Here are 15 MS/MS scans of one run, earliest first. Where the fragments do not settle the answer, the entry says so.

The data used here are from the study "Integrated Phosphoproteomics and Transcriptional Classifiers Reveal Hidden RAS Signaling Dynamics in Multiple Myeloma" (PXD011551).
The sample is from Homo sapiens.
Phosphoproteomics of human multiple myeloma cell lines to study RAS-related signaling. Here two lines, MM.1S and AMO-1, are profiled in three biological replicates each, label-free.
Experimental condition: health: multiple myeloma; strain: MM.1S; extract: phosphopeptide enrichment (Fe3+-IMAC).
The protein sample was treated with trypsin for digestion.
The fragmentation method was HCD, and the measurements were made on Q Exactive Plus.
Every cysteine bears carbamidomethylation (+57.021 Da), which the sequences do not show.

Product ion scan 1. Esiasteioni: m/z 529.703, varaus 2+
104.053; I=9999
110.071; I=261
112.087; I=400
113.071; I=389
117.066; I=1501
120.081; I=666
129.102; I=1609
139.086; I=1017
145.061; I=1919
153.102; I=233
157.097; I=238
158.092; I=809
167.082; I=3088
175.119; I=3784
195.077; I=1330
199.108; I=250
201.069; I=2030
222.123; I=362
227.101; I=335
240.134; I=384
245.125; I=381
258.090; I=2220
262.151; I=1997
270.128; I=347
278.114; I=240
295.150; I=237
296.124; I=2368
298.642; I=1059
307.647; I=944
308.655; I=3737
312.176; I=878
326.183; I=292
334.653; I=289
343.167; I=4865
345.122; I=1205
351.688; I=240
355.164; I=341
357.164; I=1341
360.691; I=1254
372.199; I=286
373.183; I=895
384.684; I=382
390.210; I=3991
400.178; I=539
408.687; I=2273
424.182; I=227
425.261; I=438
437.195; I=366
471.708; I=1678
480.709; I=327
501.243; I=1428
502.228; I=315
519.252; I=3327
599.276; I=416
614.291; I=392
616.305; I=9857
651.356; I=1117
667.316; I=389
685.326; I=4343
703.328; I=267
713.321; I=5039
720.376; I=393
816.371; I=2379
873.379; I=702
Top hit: SGMS[+79.9663]PEQSR (confidence 99%)
Molecular formula: C37H64N13O19PS
Share of listed intensity explained: 66%
Peak assignments: 104.053 is immonium M, 112.087 is immonium R-NH3, 117.066 is a2, 145.061 is b2, 158.092 is y1-NH3, 175.119 is y1, 199.108 is int. PE-CO, 227.101 is int. PE, 245.125 is y2-NH3, 258.090 is b3-H2O, 262.151 is y2, 308.655 is y5^2, 343.167 is y6-H3PO4^2, 345.122 is b4-H3PO4, 355.164 is int. PEQ, 372.199 is y3-H2O, 373.183 is y3-NH3, 390.210 is y3, 408.687 is y7-H3PO4^2, 437.195 is y8-H3PO4^2, 480.709 is precursor-H3PO4^2, 501.243 is y4-H2O, 502.228 is y4-NH3, 519.252 is y4, 599.276 is y5-NH3, 616.305 is y5, 685.326 is y6-H3PO4, 816.371 is y7-H3PO4

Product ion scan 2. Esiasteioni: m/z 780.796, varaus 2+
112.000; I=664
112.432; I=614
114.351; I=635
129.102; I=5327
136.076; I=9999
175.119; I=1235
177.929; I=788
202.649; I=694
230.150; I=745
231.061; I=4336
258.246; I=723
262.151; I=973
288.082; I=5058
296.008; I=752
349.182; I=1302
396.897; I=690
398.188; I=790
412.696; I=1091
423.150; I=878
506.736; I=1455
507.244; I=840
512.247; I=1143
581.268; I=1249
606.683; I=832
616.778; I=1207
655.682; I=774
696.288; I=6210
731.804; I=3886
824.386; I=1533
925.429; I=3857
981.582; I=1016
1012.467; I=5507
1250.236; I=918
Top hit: DDGYSTKDS[+79.9663]YSSR (confidence 98%)
Molecular formula: C60H90N17O30P
Share of listed intensity explained: 76%
Peak assignments: 136.076 is immonium Y, 175.119 is y1, 230.150 is int. TK, 231.061 is b2, 262.151 is y2, 288.082 is b3, 349.182 is y3, 412.696 is y7-H3PO4^2, 423.150 is int. DGYS, 506.736 is y9-H3PO4^2, 512.247 is y4, 581.268 is y5-H3PO4, 616.778 is y11-H3PO4^2, 696.288 is y6-H3PO4, 731.804 is precursor-H3PO4^2, 824.386 is y7-H3PO4, 925.429 is y8-H3PO4, 1012.467 is y9-H3PO4

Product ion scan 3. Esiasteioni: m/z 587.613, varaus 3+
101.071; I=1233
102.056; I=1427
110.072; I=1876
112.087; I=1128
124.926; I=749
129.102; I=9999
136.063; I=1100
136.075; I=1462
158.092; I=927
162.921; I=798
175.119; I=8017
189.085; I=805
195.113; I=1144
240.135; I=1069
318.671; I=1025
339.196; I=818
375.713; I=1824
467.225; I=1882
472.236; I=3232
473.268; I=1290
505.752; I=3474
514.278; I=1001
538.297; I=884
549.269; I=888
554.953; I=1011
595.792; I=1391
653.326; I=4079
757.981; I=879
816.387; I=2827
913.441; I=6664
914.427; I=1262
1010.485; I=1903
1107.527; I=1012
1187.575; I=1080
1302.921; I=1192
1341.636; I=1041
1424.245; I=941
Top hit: KESKT[+79.9663]PPPYSVYER (confidence 95%)
Molecular formula: C76H118N19O27P
Share of listed intensity explained: 58%
Peak assignments: 102.056 is immonium E, 112.087 is immonium R-NH3, 136.075 is immonium Y, 158.092 is y1-NH3, 175.119 is y1, 195.113 is int. PP, 240.135 is b2-H2O, 375.713 is b7-H3PO4^2, 467.225 is y3, 473.268 is b4, 505.752 is y8^2, 549.269 is y4-NH3, 554.953 is precursor-H3PO4^3, 595.792 is y10-H3PO4^2, 653.326 is y5, 816.387 is y6, 913.441 is y7, 1010.485 is y8

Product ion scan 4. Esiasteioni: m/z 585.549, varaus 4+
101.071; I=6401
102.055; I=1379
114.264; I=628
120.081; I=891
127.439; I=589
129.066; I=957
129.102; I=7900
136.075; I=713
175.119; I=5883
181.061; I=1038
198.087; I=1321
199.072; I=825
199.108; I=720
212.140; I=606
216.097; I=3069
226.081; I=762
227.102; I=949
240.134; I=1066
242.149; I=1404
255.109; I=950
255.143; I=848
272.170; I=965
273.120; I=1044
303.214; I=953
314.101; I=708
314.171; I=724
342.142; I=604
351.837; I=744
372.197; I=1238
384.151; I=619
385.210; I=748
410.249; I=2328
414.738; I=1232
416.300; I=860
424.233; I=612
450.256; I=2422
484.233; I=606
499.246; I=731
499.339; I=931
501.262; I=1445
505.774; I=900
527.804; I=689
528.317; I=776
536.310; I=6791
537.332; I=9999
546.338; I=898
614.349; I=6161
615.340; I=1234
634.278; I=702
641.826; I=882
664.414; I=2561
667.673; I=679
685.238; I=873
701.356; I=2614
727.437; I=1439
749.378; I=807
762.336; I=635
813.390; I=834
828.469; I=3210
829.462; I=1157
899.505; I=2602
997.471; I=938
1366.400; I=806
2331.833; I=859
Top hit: KTAAELLQSQGSQAGGSQT[+79.9663]LKR (confidence 65%) or KTAAELLQSQGSQAGGS[+79.9663]QTLKR (confidence 20%)
Peak assignments (best match): 101.071 is immonium Q, 102.055 is immonium E, 175.119 is y1, 212.140 is b2-H2O, 255.109 is int. SQG-H2O, 273.120 is int. SQG, 303.214 is y2, 314.171 is int. AEL, 385.210 is int. AAEL, 414.738 is y8-H3PO4^2, 416.300 is y3, 450.256 is y9-H3PO4^2, 484.233 is b5-NH3, 499.246 is y9^2, 499.339 is y4-H3PO4, 501.262 is b5, 614.349 is b6, 727.437 is b7, 828.469 is y8-H3PO4, 899.505 is y9-H3PO4, 997.471 is y9

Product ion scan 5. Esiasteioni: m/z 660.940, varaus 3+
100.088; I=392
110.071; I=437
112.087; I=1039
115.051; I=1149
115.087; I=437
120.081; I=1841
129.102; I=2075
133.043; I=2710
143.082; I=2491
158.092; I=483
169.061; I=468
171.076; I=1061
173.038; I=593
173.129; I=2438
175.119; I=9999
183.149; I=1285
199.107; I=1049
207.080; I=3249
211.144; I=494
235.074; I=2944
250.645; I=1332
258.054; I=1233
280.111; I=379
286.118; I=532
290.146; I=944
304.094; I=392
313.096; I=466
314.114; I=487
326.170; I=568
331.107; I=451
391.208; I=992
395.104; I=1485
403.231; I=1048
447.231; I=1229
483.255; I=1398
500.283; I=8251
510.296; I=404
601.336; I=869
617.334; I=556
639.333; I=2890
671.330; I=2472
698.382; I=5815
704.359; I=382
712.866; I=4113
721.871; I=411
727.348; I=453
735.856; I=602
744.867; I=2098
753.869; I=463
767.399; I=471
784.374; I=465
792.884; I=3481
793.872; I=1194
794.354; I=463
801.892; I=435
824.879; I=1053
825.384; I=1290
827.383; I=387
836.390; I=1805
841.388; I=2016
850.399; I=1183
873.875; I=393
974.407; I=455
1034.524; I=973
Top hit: M[+15.9949]SCFSRPSM[+15.9949]S[+79.9663]PTPLDR (confidence 90%) or M[+15.9949]SCFSRPS[+79.9663]M[+15.9949]SPTPLDR (confidence 5%)
Molecular formula: C77H126N23O30PS3
Share of listed intensity explained: 60%
Peak assignments (best match): 112.087 is immonium R-NH3, 120.081 is immonium F, 133.043 is immonium C(cam), 158.092 is y1-NH3, 171.076 is b2-CH4SO, 175.119 is y1, 183.149 is int. PL-CO, 199.107 is int. PT, 207.080 is a2, 211.144 is int. PL, 235.074 is b2, 250.645 is y4^2, 290.146 is y2, 326.170 is int. PLD, 331.107 is b3-CH4SO, 391.208 is int. FSR, 395.104 is b3, 403.231 is y3, 483.255 is y4-NH3, 500.283 is y4, 601.336 is y5, 671.330 is y12-H3PO4^2, 698.382 is y6, 744.867 is y13-H3PO4^2, 767.399 is y7-H3PO4, 824.879 is y14-H3PO4^2, 825.384 is y14-H3PO4^2 M+1, 873.875 is y14^2

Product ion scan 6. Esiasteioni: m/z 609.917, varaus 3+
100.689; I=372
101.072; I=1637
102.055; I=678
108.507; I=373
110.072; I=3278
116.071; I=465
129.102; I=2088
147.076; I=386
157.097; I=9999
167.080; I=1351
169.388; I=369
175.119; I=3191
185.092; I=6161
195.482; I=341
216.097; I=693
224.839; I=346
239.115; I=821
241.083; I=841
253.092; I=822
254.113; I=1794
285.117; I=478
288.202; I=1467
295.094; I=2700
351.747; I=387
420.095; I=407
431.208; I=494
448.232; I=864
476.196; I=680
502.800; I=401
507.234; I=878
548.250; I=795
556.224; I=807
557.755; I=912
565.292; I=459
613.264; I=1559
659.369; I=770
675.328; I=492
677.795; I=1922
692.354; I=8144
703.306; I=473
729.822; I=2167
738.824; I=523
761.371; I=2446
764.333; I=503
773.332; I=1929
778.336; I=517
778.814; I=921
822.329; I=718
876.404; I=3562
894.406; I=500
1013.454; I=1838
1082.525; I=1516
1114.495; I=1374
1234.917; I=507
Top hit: SPSSQETHDS[+79.9663]PFCLR (confidence 99%)
Molecular formula: C72H111N22O30PS
Share of listed intensity explained: 71%
Peak assignments: 101.072 is immonium Q, 102.055 is immonium E, 110.072 is immonium H, 157.097 is a2, 167.080 is b2-H2O, 175.119 is y1, 185.092 is b2, 216.097 is int. SQ, 239.115 is int. TH, 253.092 is int. HD, 254.113 is b3-H2O, 288.202 is y2, 431.208 is y3-NH3, 448.232 is y3, 476.196 is b9-H2O^2, 507.234 is y8-H3PO4^2, 556.224 is y8^2, 557.755 is y9-H3PO4^2, 675.328 is y5-NH3, 692.354 is y5, 729.822 is y12-H3PO4^2, 761.371 is y6-H3PO4, 778.814 is y12^2, 822.329 is y13^2, 876.404 is y7-H3PO4, 1013.454 is y8-H3PO4

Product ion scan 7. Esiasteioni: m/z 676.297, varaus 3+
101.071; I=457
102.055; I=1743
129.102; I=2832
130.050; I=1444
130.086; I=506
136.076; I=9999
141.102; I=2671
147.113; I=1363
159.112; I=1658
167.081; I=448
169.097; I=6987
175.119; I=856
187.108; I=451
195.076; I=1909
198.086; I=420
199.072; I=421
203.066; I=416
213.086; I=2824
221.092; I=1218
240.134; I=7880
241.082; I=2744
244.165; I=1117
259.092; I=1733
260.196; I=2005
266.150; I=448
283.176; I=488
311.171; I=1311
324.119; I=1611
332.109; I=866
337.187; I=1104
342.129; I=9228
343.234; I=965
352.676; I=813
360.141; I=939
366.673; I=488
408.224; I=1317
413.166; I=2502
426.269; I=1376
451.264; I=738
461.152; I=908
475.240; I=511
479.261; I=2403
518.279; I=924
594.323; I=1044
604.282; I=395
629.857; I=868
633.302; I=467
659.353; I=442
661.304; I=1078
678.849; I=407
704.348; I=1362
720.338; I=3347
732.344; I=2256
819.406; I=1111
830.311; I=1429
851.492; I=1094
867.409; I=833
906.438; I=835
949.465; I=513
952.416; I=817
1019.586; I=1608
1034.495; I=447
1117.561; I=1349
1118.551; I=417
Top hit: SQRYS[+79.9663]GAYGASVSDEELK (confidence 70%) or S[+79.9663]QRYSGAYGASVSDEELK (confidence 30%)
Peak assignments (best match): 101.071 is immonium Q, 102.055 is immonium E, 129.102 is y1-H2O, 130.086 is y1-NH3, 136.076 is immonium Y, 147.113 is y1, 198.086 is b2-H2O, 199.072 is b2-NH3, 260.196 is y2, 332.109 is int. SDE, 366.673 is b7-H3PO4^2, 461.152 is int. SDEE, 518.279 is y4, 604.282 is b5-H3PO4, 633.302 is y5, 661.304 is b6-H3PO4, 720.338 is y6, 732.344 is b7-H3PO4, 819.406 is y7, 830.311 is b7, 906.438 is y8, 952.416 is b9-H3PO4, 1034.495 is y10

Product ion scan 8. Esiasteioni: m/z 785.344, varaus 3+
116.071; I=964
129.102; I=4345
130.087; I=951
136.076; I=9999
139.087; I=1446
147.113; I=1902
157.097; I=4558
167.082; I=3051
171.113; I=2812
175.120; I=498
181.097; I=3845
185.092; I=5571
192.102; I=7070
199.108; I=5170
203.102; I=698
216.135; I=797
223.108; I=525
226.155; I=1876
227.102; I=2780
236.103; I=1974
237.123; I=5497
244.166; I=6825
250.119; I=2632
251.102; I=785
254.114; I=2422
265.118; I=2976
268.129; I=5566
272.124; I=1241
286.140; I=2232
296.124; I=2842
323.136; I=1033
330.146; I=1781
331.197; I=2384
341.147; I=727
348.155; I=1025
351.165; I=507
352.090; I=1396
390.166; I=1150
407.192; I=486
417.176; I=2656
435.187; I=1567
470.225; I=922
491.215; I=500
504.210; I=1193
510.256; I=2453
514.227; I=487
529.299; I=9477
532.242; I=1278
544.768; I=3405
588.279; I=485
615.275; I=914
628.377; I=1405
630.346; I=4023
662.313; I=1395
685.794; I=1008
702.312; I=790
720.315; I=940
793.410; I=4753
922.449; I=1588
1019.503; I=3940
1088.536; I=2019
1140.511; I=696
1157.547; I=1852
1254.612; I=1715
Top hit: YTPTSPSYSPSS[+79.9663]PEYTPTSPK (confidence 95%)
Molecular formula: C102H149N22O40P
Share of listed intensity explained: 78%
Peak assignments: 129.102 is y1-H2O, 130.087 is y1-NH3, 136.076 is immonium Y, 147.113 is y1, 157.097 is y3-H2O^2, 167.082 is int. SP-H2O, 171.113 is int. TP-CO, 181.097 is int. TP-H2O, 185.092 is int. SP, 199.108 is int. TP, 223.108 is int. SY-CO, 226.155 is y2-H2O, 227.102 is int. PE, 237.123 is a2, 244.166 is y2, 251.102 is int. SY, 254.114 is int. SPS-H2O, 265.118 is b2, 268.129 is int. PTS-H2O, 272.124 is int. SPS, 286.140 is int. PTS, 330.146 is int. PSY-H2O, 331.197 is y3, 348.155 is int. PSY, 352.090 is int. PSS[+79.9663], 390.166 is int. PEY, 435.187 is int. SPSY, 470.225 is int. PTSPS, 491.215 is int. PEYT, 510.256 is y9^2, 529.299 is y5, 532.242 is b5-H2O, 544.768 is y10-H3PO4^2, 588.279 is y11-H3PO4^2, 630.346 is y6, 685.794 is y12^2, 720.315 is y13-H2O^2, 793.410 is y7, 922.449 is y8, 1019.503 is y9, 1088.536 is y10-H3PO4

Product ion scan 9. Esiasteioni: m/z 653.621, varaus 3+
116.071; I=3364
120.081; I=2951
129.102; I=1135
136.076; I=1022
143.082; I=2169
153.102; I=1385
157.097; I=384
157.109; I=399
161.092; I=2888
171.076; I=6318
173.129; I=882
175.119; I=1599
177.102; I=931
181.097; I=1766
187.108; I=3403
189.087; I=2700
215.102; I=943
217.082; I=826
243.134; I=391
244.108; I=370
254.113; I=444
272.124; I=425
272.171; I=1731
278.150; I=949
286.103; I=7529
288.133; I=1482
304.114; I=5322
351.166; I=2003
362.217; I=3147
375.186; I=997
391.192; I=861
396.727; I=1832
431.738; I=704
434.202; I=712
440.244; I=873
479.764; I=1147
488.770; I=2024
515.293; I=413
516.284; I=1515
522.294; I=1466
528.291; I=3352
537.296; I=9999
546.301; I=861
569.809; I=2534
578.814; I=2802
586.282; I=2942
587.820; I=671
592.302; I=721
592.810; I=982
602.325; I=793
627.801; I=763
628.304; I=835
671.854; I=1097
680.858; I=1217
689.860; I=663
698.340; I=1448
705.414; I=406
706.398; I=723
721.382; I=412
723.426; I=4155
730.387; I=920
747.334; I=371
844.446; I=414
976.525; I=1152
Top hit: STDVGFT[+79.9663]PPSS[+79.9663]PPTRPR (confidence 80%) or S[+79.9663]TDVGFTPPSS[+79.9663]PPTRPR (confidence 10%)
Peak assignments (best match): 120.081 is immonium F, 129.102 is int. VG-CO, 157.097 is int. VG, 157.109 is y1-H2O, 161.092 is a2, 171.076 is b2-H2O, 175.119 is y1, 187.108 is int. DV-CO, 189.087 is b2, 215.102 is int. DV, 217.082 is int. TD, 272.124 is int. DVG, 272.171 is y2, 286.103 is b3-H2O, 304.114 is b3, 362.217 is y6^2, 396.727 is y7-H3PO4^2, 440.244 is y8-H3PO4^2, 488.770 is y9-H3PO4^2, 537.296 is y10-H3PO4^2, 586.282 is y10^2, 627.801 is y11-H3PO4^2, 628.304 is y11-H3PO4^2 M+1, 705.414 is y6-H2O, 706.398 is y6-NH3, 723.426 is y6, 976.525 is y9-H3PO4

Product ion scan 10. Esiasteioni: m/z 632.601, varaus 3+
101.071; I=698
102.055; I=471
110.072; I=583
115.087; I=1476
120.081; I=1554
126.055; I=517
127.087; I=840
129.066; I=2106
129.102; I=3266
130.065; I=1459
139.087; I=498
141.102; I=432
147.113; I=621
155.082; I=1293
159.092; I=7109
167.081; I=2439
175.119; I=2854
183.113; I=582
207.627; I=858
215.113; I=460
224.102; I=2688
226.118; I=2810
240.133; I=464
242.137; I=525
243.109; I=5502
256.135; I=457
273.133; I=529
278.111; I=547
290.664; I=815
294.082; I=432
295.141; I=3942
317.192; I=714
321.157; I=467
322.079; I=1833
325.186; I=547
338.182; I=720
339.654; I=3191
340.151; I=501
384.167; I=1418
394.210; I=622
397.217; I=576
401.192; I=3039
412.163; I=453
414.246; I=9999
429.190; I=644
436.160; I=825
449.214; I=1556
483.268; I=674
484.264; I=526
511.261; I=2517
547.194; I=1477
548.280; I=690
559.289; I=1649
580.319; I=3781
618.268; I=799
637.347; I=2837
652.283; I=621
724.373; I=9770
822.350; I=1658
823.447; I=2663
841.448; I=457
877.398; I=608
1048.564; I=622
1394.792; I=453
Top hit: AGNWPGS[+79.9663]PQVSGPS[+79.9663]PAAR (confidence 99%)
Molecular formula: C75H116N24O30P2
Share of listed intensity explained: 66%
Peak assignments: 101.071 is a2, 127.087 is int. PG-CO, 129.066 is b2, 155.082 is int. PG, 159.092 is immonium W, 175.119 is y1, 207.627 is y4^2, 215.113 is a3, 226.118 is int. PQ, 240.133 is int. PAA, 242.137 is y5-H3PO4^2, 243.109 is b3, 290.664 is y6-H3PO4^2, 317.192 is y3, 322.079 is int. PGS[+79.9663], 325.186 is int. PQV, 339.654 is y6^2, 397.217 is y4-NH3, 401.192 is a4, 412.163 is b4-NH3, 414.246 is y4, 429.190 is b4, 483.268 is y5-H3PO4, 547.194 is int. PGS[+79.9663]PQ, 580.319 is y6-H3PO4, 637.347 is y7-H3PO4, 652.283 is b7-H3PO4, 724.373 is y8-H3PO4, 822.350 is y8, 823.447 is y9-H3PO4, 877.398 is b9-H3PO4

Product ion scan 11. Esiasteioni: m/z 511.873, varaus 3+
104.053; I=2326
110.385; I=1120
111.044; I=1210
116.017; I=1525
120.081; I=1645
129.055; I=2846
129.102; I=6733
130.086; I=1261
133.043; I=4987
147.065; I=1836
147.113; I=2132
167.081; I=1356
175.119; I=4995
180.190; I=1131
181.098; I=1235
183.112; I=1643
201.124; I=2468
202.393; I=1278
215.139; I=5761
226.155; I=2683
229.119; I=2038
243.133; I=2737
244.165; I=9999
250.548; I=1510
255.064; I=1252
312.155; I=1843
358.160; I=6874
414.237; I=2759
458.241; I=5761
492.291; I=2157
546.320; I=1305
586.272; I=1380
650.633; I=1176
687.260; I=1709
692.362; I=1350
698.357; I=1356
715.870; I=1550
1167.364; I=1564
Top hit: LEDLDTCMMT[+79.9663]PK (confidence 99%)
Molecular formula: C59H101N14O25PS3
Share of listed intensity explained: 60%
Peak assignments: 104.053 is immonium M, 129.102 is y1-H2O, 130.086 is y1-NH3, 133.043 is immonium C(cam), 147.113 is y1, 201.124 is int. DL-CO, 215.139 is a2, 226.155 is y2-H2O, 229.119 is int. DL, 243.133 is b2, 244.165 is y2, 358.160 is b3, 458.241 is y4-H3PO4, 586.272 is b5, 687.260 is y5

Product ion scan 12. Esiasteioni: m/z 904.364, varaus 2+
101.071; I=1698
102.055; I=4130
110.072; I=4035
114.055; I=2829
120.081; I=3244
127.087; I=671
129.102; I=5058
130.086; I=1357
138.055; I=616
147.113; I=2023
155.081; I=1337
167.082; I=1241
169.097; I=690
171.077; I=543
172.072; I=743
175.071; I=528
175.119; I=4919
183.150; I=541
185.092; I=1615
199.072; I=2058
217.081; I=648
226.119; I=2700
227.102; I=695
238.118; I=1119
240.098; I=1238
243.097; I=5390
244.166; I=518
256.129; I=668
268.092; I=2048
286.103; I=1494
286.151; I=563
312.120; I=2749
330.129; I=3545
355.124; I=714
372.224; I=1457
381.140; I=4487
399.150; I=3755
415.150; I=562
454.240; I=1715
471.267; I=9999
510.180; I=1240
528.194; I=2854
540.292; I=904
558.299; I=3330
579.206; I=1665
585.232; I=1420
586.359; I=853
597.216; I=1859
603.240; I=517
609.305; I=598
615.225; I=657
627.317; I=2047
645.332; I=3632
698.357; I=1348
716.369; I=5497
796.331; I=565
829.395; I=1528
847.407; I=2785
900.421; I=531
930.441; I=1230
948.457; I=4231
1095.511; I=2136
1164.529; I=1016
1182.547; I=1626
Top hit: [+42.0106]-AESS[+79.9663]ESFTMASSPAQR (confidence 75%) or [+42.0106]-AES[+79.9663]SESFTMASSPAQR (confidence 10%) or [+42.0106]-AESSES[+79.9663]FTMASSPAQR (confidence 10%)
Peak assignments (best match): 101.071 is immonium Q, 102.055 is immonium E, 114.055 is b1, 120.081 is immonium F, 167.082 is int. SP-H2O, 169.097 is int. PA, 175.071 is int. SS, 175.119 is y1, 185.092 is int. SP, 199.072 is int. ES-H2O, 217.081 is int. ES, 238.118 is int. SPA-H2O, 243.097 is b2, 256.129 is int. SPA, 286.151 is y2-NH3, 312.120 is b3-H2O, 330.129 is b3, 399.150 is b4-H3PO4, 454.240 is y4-NH3, 471.267 is y4, 528.194 is b5-H3PO4, 540.292 is y5-H2O, 558.299 is y5, 615.225 is b6-H3PO4, 627.317 is y6-H2O, 645.332 is y6, 698.357 is y7-H2O, 716.369 is y7, 829.395 is y8-H2O, 847.407 is y8, 930.441 is y9-H2O, 948.457 is y9, 1182.547 is y11

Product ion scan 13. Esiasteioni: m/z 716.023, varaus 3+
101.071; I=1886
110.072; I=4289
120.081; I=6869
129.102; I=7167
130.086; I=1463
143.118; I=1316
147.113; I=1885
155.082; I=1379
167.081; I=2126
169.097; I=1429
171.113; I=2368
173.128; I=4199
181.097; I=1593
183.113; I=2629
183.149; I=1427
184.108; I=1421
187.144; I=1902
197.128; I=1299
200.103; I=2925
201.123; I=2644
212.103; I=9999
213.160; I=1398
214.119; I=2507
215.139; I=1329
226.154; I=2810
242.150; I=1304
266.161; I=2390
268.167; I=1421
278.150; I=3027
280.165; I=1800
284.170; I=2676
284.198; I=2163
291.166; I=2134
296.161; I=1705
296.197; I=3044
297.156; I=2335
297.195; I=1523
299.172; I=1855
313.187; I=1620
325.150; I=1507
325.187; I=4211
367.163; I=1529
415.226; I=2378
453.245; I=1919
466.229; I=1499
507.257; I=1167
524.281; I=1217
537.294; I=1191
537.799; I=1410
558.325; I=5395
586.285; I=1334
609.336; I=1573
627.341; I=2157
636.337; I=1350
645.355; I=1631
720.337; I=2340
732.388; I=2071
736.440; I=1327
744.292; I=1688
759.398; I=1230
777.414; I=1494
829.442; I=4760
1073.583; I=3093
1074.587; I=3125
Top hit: VPAES[+79.9663]PTLPPTFPSSPGLGSK (confidence 90%) or VPAESPT[+79.9663]LPPTFPSSPGLGSK (confidence 5%)
Molecular formula: C94H149N22O33P
Share of listed intensity explained: 37%
Peak assignments (best match): 120.081 is immonium F, 129.102 is y1-H2O, 130.086 is y1-NH3, 147.113 is y1, 197.128 is b2, 268.167 is b3, 278.150 is int. PPT-H2O, 291.166 is y3, 296.161 is int. PPT, 325.187 is int. PGLG, 415.226 is y9^2, 466.229 is b5-H3PO4, 558.325 is y6, 627.341 is y7-H2O, 636.337 is y13^2, 645.355 is y7, 732.388 is y8, 744.292 is b7-H2O, 777.414 is b8-H3PO4, 829.442 is y9

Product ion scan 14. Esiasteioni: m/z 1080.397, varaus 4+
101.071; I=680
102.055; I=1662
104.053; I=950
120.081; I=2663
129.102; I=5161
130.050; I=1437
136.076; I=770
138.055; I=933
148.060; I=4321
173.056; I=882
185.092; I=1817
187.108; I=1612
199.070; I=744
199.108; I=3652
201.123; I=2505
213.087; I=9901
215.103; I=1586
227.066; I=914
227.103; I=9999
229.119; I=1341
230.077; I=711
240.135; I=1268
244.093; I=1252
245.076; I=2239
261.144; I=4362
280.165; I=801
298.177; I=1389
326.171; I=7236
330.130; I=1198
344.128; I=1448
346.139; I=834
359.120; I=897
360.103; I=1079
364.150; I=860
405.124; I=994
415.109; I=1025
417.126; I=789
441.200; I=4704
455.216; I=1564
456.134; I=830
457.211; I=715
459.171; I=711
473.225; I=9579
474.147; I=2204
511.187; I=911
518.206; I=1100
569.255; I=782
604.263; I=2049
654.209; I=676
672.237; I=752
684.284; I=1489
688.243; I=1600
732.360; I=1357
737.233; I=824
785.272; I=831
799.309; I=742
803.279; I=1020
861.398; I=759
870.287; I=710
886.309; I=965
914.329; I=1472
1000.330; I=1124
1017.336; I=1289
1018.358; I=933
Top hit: FSEM[+15.9949]M[+15.9949]NNMGGDEDVDLPEVDGADDDSQDS[+79.9663]DDEKMPDLE (confidence 60%) or FSEM[+15.9949]M[+15.9949]NNMGGDEDVDLPEVDGADDDS[+79.9663]QDSDDEKMPDLE (confidence 25%) or FSEM[+15.9949]MNNM[+15.9949]GGDEDVDLPEVDGADDDS[+79.9663]QDSDDEKMPDLE (confidence 5%)
Peak assignments (best match): 101.071 is immonium Q, 102.055 is immonium E, 104.053 is immonium M, 120.081 is immonium F, 130.050 is y1-H2O, 148.060 is y1, 230.077 is int. GGD, 244.093 is int. DGA, 261.144 is y2, 326.171 is int. DLP, 330.130 is int. DVD, 344.128 is int. MPD, 346.139 is b3-H2O, 359.120 is int. GGDE, 360.103 is int. DED, 364.150 is b3, 417.126 is int. GDED, 441.200 is int. PEVD, 455.216 is y4-H2O, 457.211 is int. MPDL, 459.171 is int. DEDV, 473.225 is y4, 511.187 is b4, 569.255 is int. PEVDGA, 604.263 is y5, 732.360 is y6, 861.398 is y7, 886.309 is b7, 1000.330 is b8-NH3, 1017.336 is b8

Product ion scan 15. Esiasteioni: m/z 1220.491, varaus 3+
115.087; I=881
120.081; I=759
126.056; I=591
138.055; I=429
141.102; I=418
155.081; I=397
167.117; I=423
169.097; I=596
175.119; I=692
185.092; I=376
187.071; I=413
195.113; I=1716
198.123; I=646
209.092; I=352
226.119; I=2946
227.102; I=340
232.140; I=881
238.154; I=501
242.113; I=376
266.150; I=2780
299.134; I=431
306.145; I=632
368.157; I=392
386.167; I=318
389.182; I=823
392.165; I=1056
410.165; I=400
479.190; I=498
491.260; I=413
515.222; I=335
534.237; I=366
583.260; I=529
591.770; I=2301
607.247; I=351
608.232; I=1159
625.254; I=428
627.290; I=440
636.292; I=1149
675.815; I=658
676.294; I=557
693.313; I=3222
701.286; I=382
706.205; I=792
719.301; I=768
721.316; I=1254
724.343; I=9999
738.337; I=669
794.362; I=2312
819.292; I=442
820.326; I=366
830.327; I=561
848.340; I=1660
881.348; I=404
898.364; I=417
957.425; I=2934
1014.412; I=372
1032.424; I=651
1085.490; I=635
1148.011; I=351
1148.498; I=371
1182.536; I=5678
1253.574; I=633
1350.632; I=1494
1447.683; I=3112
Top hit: QAS[+79.9663]TGSELCS[+79.9663]PSPGSGSFGEEPPAPQYTGPFCGR (confidence 15%) or QASTGS[+79.9663]ELCS[+79.9663]PSPGSGSFGEEPPAPQYTGPFCGR (confidence 15%) or QAS[+79.9663]TGSELCSPS[+79.9663]PGSGSFGEEPPAPQYTGPFCGR (confidence 10%) or QASTGS[+79.9663]ELCSPS[+79.9663]PGSGSFGEEPPAPQYTGPFCGR (confidence 10%)
Peak assignments (best match): 120.081 is immonium F, 141.102 is int. PA-CO, 155.081 is int. PG, 167.117 is int. PP-CO, 169.097 is int. PA, 175.119 is y1, 185.092 is int. PS, 187.071 is int. GE, 195.113 is int. PP, 198.123 is int. PQ-CO, 209.092 is int. EP-H2O, 226.119 is int. PQ, 227.102 is int. EP, 232.140 is y2, 242.113 is int. SPG, 266.150 is int. PPA, 299.134 is int. PGSG, 386.167 is int. PGSGS, 389.182 is int. PQY, 491.260 is int. PPAPQ, 534.237 is y9-H2O^2, 583.260 is y10-NH3^2, 591.770 is y10^2, 627.290 is y11^2, 636.292 is y5, 675.815 is y12^2, 676.294 is y6-NH3, 693.313 is y6, 724.343 is y13^2, 794.362 is y7, 957.425 is y8, 1085.490 is y9, 1148.011 is y22^2, 1182.536 is y10, 1253.574 is y11, 1350.632 is y12, 1447.683 is y13